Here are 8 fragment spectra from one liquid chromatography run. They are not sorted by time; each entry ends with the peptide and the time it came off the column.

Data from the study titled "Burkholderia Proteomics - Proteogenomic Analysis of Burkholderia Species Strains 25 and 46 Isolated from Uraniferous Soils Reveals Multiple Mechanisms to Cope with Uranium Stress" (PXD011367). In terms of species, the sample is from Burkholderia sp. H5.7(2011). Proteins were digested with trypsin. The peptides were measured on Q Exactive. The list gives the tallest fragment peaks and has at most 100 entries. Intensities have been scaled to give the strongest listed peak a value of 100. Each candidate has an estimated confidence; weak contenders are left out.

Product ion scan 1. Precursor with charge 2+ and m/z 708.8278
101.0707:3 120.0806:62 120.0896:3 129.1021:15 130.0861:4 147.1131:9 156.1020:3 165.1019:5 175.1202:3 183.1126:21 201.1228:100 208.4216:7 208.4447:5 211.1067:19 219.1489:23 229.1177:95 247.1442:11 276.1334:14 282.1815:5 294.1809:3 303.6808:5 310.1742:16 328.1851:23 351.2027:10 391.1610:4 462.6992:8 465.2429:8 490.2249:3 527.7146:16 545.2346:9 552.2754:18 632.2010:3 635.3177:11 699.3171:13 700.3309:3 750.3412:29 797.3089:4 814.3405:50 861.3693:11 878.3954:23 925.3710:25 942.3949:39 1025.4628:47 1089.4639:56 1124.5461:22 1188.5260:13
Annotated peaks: 201.1228: a2, 229.1177: b2, 120.0806: Imm-F, 1089.4639: y9, 814.3405: y7, 1025.4628: y9-CH4SO, 942.3949: y8, 750.3412: y7-CH4SO, 925.3710: y8-NH3, 328.1851: b3, 219.1489: internal-VF-CO, 878.3954: y8-CH4SO, 211.1067: b2-H2O, 552.2754: y5, 310.1742: b3-H2O, 129.1021: y1-H2O, 276.1334: internal-FQ, 1188.5260: y10, 699.3171: y6, 247.1442: internal-VF, 635.3177: y6-CH4SO, 351.2027: y3, 545.2346: y9²⁺, 147.1131: y1, 465.2429: y4, 462.6992: y8-H2O²⁺, 130.0861: y1-NH3, 391.1610: internal-FQD, 797.3089: y7-NH3, 101.0707: Imm-Q, 294.1809: y2, 700.3309: b6-H2O, 490.2249: internal-VFQD
Leading candidate: EVVFQDM[Oxidation]SNGFK - 0.99
Eluted at 34.3 min

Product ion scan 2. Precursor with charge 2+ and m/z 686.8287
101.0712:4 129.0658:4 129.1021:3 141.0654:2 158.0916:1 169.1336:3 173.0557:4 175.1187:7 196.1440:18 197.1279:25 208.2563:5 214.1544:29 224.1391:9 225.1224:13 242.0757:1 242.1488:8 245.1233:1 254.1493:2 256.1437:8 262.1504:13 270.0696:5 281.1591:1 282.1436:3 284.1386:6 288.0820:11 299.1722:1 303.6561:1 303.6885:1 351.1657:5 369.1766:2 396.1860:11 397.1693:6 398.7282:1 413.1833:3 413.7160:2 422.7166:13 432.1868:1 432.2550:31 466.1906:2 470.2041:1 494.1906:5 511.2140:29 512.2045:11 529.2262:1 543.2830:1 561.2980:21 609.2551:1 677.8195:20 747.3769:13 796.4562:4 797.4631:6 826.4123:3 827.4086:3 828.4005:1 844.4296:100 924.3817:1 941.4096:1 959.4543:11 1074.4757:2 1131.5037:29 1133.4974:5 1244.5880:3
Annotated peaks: 844.4296: y7, 432.2550: y4, 511.2140: b5-H2O, 1131.5037: y10, 214.1544: a2, 561.2980: y5, 677.8195: precursor-H2O²⁺, 422.7166: y7²⁺, 225.1224: b2-NH3, 262.1504: y2, 747.3769: y6, 396.1860: b4-H2O, 288.0820: internal-GDD, 959.4543: y8, 224.1391: b2-H2O, 242.1488: b2, 256.1437: internal-PW-CO, 175.1187: y1, 397.1693: b4-NH3, 284.1386: internal-PW, 101.0712: a1, 173.0557: internal-GD, 413.1833: internal-PWE, 827.4086: y7-NH3, 1244.5880: y11, 282.1436: b3-NH3, 826.4123: y7-H2O, 1074.4757: y9, 413.7160: y7-H2O²⁺, 609.2551: b6-NH3, 470.2041: internal-PWEG, 543.2830: y5-H2O, 158.0916: y1-NH3, 245.1233: y2-NH3, 529.2262: b5, 299.1722: b3, 281.1591: b3-H2O
Leading candidate: QLGDDPWEGISR - 0.99
Eluted at 40.2 min

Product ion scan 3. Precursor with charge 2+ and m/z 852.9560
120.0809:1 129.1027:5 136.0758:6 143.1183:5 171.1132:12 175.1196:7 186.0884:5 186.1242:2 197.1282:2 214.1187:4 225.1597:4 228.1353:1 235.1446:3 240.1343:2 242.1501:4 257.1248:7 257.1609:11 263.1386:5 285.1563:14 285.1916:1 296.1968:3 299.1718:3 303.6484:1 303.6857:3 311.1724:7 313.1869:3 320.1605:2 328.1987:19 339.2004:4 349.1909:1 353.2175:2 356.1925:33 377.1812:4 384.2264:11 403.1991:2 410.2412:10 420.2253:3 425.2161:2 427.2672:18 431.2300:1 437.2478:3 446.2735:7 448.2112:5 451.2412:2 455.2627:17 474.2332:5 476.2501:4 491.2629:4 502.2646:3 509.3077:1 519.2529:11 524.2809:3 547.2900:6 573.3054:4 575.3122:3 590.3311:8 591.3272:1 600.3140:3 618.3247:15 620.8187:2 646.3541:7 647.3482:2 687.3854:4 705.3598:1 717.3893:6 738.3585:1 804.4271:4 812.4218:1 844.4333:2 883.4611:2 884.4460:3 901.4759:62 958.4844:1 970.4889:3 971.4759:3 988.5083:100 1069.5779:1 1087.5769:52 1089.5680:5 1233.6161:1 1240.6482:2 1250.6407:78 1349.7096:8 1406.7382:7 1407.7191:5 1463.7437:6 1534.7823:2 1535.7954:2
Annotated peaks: 988.5083: b11, 1250.6407: y12, 901.4759: b10, 1087.5769: y11, 356.1925: b5, 328.1987: a5, 427.2672: a6, 455.2627: b6, 618.3247: b7, 285.1563: internal-AGGV, 171.1132: b2, 1349.7096: y13, 590.3311: a7, 1406.7382: y14, 446.2735: y4, 175.1196: y1, 257.1248: internal-AAGG, 646.3541: y6, 1463.7437: y15, 136.0758: Imm-Y, 717.3893: b8, 263.1386: internal-VY, 143.1183: a2, 186.0884: internal-AGG, 214.1187: internal-GGV, 804.4271: b9, 377.1812: internal-GGVY, 242.1501: b3, 600.3140: b7-H2O, 575.3122: y5, 299.1718: b4, 235.1446: internal-VY-CO, 437.2478: b6-H2O, 884.4460: y9-NH3, 971.4759: y10-NH3, 1535.7954: y16 M+1, 320.1605: internal-GVY, 883.4611: b10-H2O, 844.4333: precursor-NH3²⁺, 1534.7823: y16, 451.2412: y9²⁺, 1233.6161: y12-NH3
Leading candidate: VAAGGVYVSPSAAESLAR - 0.99
Eluted at 38.0 min

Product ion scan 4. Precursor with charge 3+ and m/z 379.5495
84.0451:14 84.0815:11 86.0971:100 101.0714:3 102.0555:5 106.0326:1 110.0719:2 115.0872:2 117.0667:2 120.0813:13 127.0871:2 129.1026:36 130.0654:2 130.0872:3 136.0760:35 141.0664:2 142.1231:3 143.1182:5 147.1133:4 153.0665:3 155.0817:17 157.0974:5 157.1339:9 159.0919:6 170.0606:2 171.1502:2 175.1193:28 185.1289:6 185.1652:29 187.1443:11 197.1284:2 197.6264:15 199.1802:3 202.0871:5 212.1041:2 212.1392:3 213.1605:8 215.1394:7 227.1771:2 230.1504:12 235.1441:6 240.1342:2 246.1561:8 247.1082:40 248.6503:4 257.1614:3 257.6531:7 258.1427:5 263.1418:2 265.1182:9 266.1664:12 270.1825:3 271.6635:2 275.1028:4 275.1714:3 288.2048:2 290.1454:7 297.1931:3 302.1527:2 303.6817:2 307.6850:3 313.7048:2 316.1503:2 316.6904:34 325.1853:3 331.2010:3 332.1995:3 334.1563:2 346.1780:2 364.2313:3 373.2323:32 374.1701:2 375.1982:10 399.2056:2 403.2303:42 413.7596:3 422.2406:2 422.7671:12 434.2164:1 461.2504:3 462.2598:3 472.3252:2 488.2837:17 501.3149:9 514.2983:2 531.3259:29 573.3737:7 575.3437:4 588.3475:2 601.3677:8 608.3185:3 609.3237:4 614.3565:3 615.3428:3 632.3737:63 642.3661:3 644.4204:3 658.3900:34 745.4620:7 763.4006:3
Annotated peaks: 86.0971: Imm-L/I, 632.3737: y5, 403.2303: y3, 136.0760: Imm-Y, 316.6904: y5²⁺, 373.2323: y6²⁺, 531.3259: y4, 185.1652: internal-VI-CO, 175.1193: y1, 84.0451: Imm-E-H2O, 422.7671: y7²⁺, 230.1504: internal-TK, 266.1664: y4²⁺, 187.1443: internal-IT-CO, 84.0815: Imm-K-NH3, 265.1182: a2, 213.1605: internal-VI, 290.1454: y2, 215.1394: internal-IT, 745.4620: y6, 257.6531: y4-NH3²⁺, 235.1441: internal-YV-CO, 102.0555: a1, 275.1028: b2-H2O, 307.6850: y5-H2O²⁺, 212.1392: internal-TK-H2O, 364.2313: y6-H2O²⁺, 615.3428: y5-NH3, 257.1614: y4-H2O²⁺, 413.7596: y7-H2O²⁺, 263.1418: internal-YV, 374.1701: b3-H2O, 197.1284: internal-IT-H2O, 514.2983: y4-NH3
Leading candidate: EYVITKLDR - 0.99
Looks chimeric with: VGLLEAR [z=2] - 157.0974: b2, 246.1561: y2, 270.1825: b3, 375.1982: y3, 488.2837: y4, 601.3677: y5, 658.3900: y6
Eluted at 29.0 min

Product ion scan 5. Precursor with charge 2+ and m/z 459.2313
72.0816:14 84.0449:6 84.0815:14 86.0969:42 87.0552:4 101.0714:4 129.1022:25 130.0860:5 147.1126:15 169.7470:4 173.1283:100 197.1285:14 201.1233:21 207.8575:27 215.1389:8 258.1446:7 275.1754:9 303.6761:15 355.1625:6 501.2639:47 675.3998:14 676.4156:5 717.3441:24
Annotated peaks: 173.1283: a2, 501.2639: y4, 86.0969: Imm-L/I, 129.1022: y1-H2O, 717.3441: y6, 201.1233: b2, 147.1126: y1, 84.0815: Imm-K-NH3, 275.1754: y2, 258.1446: y2-NH3, 84.0449: Imm-E-H2O, 355.1625: internal-PEQ, 130.0860: y1-NH3, 101.0714: Imm-Q
Leading candidate: SLSEPEQK - 0.99
Eluted at 20.2 min

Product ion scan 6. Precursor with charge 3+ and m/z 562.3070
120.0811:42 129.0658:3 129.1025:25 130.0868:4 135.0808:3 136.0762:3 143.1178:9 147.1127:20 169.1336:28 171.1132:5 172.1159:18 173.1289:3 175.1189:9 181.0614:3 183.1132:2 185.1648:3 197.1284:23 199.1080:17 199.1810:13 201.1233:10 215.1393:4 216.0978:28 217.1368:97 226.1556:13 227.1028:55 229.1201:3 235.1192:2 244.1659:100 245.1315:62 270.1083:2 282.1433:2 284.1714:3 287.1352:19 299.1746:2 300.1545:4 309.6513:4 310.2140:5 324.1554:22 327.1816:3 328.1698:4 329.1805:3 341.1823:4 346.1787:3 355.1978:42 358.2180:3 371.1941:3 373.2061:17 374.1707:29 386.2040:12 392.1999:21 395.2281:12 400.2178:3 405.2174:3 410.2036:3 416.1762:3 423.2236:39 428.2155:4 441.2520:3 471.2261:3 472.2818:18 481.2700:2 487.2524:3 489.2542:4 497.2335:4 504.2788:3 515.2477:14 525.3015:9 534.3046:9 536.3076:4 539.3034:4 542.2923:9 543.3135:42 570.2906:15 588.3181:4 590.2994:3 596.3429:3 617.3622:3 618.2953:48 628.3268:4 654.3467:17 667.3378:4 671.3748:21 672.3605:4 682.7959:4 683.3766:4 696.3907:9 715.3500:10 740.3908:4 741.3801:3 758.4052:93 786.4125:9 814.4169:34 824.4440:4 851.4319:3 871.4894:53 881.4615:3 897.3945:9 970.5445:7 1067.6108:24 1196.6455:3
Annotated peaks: 244.1659: y2, 217.1368: a2, 758.4052: y7, 245.1315: b2, 227.1028: internal-PE, 871.4894: y8, 618.2953: b5, 355.1978: y3-H2O, 543.3135: y5, 120.0811: Imm-F, 423.2236: internal-PEPV, 814.4169: b7, 374.1707: internal-FPE, 216.0978: internal-SQ, 169.1336: internal-PV-CO, 129.1025: y1-H2O, 1067.6108: y10, 197.1284: internal-PV, 324.1554: internal-PEP, 671.3748: y6, 392.1999: b3, 147.1127: y1, 287.1352: internal-SQA, 472.2818: y4, 373.2061: y3, 654.3467: y6-NH3, 199.1080: internal-PE-CO, 226.1556: y2-H2O, 386.2040: internal-SQAV, 201.1233: internal-IS, 715.3500: b6, 534.3046: y10²⁺, 525.3015: y5-H2O, 143.1178: internal-AV-CO, 310.2140: internal-PVI, 171.1132: internal-AV, 489.2542: b4, 130.0868: y1-NH3, 740.3908: y7-H2O, 536.3076: internal-PEPVI, 428.2155: internal-QAVE, 300.1545: internal-AVE, 371.1941: y7-NH3²⁺, 229.1201: internal-VE, 596.3429: internal-PVISQA, 487.2524: internal-IFPE, 173.1289: internal-IS-CO, 590.2994: a5, 741.3801: y7-NH3, 329.1805: internal-ISQ, 471.2261: internal-FPEP, 1196.6455: y11, 400.2178: internal-ISQA, 327.1816: y6-H2O²⁺, 282.1433: internal-AVE-H2O, 183.1132: internal-IS-H2O
Leading candidate: MIFPEPVISQAVEPK - 0.99
Eluted at 46.1 min

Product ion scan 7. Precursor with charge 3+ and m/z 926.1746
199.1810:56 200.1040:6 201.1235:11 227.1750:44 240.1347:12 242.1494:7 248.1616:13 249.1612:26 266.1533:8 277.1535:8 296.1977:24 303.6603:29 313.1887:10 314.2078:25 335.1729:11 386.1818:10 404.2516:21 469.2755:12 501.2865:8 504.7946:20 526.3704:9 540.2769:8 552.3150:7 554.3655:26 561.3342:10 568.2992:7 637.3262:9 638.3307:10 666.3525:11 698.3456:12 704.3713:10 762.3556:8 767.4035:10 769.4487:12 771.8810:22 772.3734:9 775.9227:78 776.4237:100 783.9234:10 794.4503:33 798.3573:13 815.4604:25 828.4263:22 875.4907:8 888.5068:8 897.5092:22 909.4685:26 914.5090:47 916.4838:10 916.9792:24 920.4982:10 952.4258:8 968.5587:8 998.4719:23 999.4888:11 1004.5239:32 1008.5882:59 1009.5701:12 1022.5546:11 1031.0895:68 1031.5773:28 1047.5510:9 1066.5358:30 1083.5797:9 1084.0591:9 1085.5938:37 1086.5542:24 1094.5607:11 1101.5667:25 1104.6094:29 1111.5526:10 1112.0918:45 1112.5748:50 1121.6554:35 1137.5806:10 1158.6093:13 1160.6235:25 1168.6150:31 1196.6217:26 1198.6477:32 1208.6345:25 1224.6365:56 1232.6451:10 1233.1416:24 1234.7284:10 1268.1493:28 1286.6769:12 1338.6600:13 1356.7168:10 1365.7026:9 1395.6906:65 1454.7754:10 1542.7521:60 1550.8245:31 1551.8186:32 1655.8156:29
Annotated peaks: 1395.6906: y12, 1542.7521: y13, 1008.5882: b12, 1112.0918: y21²⁺, 1121.6554: b13, 794.4503: y6, 1004.5239: y18²⁺, 1168.6150: y22²⁺, 1655.8156: y14, 1268.1493: y25²⁺, 554.3655: b6, 909.4685: y7, 1233.1416: y24²⁺ M+1, 296.1977: b3-NH3, 828.4263: y14²⁺, 771.8810: y13²⁺, 504.7946: b12²⁺, 1338.6600: y11, 240.1347: internal-PAA, 769.4487: b9, 469.2755: b11²⁺, 698.3456: y12²⁺, 1022.5546: y8, 666.3525: y5, 1234.7284: b14, 1232.6451: y24²⁺, 561.3342: b13²⁺, 920.4982: y16²⁺, 1137.5806: y9, 313.1887: internal-LAGA, 526.3704: a6, 1047.5510: b22-NH3²⁺, 1083.5797: y20²⁺, 552.3150: y4, 242.1494: internal-LAG, 200.1040: internal-AGA
Leading candidate: KLAGALGASPAAILFGSNDLDKNYTLR - 0.98
Eluted at 51.4 min

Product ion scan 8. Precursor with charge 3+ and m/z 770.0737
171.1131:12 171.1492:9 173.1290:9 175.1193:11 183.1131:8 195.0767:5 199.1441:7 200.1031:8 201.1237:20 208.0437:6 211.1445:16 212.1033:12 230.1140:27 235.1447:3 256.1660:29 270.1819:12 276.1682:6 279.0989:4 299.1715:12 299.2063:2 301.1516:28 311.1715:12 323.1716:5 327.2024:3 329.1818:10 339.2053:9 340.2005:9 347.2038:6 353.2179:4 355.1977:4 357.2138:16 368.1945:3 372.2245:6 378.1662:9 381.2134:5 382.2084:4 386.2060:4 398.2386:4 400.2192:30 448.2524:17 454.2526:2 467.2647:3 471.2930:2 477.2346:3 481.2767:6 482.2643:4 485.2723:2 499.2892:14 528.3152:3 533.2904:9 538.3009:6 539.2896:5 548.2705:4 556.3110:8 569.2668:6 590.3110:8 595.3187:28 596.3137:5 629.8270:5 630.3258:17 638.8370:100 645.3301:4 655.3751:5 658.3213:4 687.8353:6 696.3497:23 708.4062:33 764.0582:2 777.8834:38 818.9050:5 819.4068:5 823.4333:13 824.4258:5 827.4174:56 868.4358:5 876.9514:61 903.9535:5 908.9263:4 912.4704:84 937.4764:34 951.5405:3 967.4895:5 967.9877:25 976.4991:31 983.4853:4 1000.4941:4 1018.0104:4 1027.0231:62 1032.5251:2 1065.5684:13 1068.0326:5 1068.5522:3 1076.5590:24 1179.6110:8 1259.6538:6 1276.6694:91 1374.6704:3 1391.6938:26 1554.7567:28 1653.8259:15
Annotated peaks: 638.8370: y11²⁺, 1276.6694: y11, 912.4704: y16²⁺, 1027.0231: y18²⁺, 876.9514: y15²⁺, 827.4174: y14²⁺, 777.8834: y13²⁺, 937.4764: y8, 708.4062: y6, 976.4991: y17²⁺, 400.2192: internal-VTQA, 256.1660: b3, 301.1516: internal-TQA, 1554.7567: y13, 595.3187: y5, 230.1140: internal-TQ, 1391.6938: y12, 967.9877: y17-NH3²⁺, 1076.5590: y19²⁺, 696.3497: y12²⁺, 201.1237: internal-VT, 448.2524: y4, 630.3258: y11-NH3²⁺, 357.2138: b4, 1653.8259: y14, 823.4333: y7, 1065.5684: y9, 311.1715: internal-VTQ-H2O, 299.1715: internal-QAV, 212.1033: internal-PN, 171.1131: internal-AV, 270.1819: internal-AVV, 175.1193: y1, 329.1818: internal-VTQ, 378.1662: internal-VYD, 173.1290: internal-VT-CO, 340.2005: internal-PNK, 171.1492: internal-VV-CO, 339.2053: b4-H2O, 533.2904: y9²⁺, 200.1031: internal-QA, 1179.6110: y10, 556.3110: b6, 183.1131: internal-VT-H2O, 590.3110: y10²⁺, 199.1441: internal-VV, 569.2668: internal-PNKND, 538.3009: b6-H2O, 347.2038: y3, 276.1682: y2, 687.8353: y12-NH3²⁺, 868.4358: y15-NH3²⁺, 967.4895: y17-H2O²⁺, 655.3751: b7, 819.4068: y14-NH3²⁺ M+1, 903.9535: y16-NH3²⁺, 629.8270: y11-H2O²⁺, 818.9050: y14-NH3²⁺, 398.2386: internal-QAVV, 1018.0104: y18-H2O²⁺, 279.0989: internal-YD, 528.3152: a6, 477.2346: internal-VVYD, 1374.6704: y12-NH3, 467.2647: b5-H2O, 485.2723: b5
Leading candidate: GVVTQAVVYDPNKNDLFTATR - 0.99
Eluted at 40.7 min